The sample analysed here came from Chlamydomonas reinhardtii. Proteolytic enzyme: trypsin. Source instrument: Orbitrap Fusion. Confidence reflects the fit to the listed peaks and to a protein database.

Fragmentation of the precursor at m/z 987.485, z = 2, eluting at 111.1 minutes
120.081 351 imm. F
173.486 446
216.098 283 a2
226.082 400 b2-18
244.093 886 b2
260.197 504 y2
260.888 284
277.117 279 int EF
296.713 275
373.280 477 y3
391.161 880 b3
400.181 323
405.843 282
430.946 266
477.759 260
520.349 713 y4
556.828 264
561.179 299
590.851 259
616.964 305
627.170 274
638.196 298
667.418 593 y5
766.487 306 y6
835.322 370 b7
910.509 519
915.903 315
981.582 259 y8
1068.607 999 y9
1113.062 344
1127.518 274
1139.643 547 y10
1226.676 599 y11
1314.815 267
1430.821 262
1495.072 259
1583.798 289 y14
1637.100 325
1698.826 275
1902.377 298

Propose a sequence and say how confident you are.
NEFENNSASSQVFFLLK (firm, 99%)

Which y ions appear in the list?
y2, y3, y4, y5, y6, y8, y9, y10, y11 and y14.

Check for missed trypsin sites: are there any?
None.